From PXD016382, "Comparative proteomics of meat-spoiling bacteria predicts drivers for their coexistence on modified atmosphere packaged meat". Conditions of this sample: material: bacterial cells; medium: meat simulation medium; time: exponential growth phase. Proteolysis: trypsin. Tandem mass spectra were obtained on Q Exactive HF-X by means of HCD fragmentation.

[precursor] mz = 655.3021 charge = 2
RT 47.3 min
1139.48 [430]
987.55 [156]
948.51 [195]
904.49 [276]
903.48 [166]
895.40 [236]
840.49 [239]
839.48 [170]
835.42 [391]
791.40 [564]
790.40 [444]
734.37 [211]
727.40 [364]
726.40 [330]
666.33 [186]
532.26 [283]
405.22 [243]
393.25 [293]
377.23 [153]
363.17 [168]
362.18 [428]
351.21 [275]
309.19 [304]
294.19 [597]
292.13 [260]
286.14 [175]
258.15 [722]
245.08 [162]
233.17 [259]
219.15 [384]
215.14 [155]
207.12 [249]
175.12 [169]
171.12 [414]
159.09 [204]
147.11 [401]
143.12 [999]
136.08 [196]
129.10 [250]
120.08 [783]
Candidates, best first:
1) GLDENDWEGFK (firm)
Precursor mass error: +20.9 ppm
Explained intensity: 45%
Bond coverage: 7 of 10
Precursor neutral mass: 1308.590 Da
Stretches of unproven order: G1-L2, N5-D6, W7-E8
Fragment ions: 120.08 -> F immonium, 129.10 -> y1-H2O, 143.12 -> a2, 147.11 -> y1, 159.09 -> W immonium, 171.12 -> b2, 245.08 -> int. DE, 258.15 -> a3, 286.14 -> b3, 294.19 -> y2, 351.21 -> y3, 666.33 -> y5, 895.40 -> y7, 1139.48 -> y9